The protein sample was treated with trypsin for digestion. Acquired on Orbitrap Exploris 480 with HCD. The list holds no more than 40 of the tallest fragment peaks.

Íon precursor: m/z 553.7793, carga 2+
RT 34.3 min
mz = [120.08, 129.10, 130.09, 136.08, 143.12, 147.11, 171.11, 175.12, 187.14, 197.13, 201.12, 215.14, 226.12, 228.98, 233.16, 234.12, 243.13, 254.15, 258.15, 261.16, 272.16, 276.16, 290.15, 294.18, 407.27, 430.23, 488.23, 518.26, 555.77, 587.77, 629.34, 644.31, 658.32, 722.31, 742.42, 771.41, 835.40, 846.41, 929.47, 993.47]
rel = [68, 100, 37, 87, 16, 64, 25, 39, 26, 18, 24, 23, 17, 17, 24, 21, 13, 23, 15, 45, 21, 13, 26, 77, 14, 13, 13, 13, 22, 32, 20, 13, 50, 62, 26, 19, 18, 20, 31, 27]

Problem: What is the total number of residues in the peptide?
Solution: The peptide has 10 residues.

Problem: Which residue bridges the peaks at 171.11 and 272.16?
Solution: They sit 101.05 apart, and that matches threonine (T) (residue mass 101.05).

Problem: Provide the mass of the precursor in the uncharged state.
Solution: Using (m/z − 1.00728) × 2, the mass is 1105.544 Da.

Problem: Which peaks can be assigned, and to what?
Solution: 175.12 = y1 +R | 290.15 = y2 +D | 518.26 = y4 +ID | 722.31 = y6 +GM(ox) | 835.40 = y7 +L | 993.47 = y9 +GT | 171.11 = b2 +IG | 272.16 = b3 +T | 658.32 = y6-CH4SO | 929.47 = y9-CH4SO | 488.23 = y9-H2O(2+) | 254.15 = b3-H2O | 143.12 = a2

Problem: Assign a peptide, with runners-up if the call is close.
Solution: IGTLGM(ox)IDDR (confident)

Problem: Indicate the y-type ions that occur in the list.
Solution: y1, y2, y4, y6, y7 and y9.

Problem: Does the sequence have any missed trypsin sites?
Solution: None present.

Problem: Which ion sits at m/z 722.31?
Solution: m/z 722.31 represents y6, namely the last 6 residues (GMIDDR), charge 1+.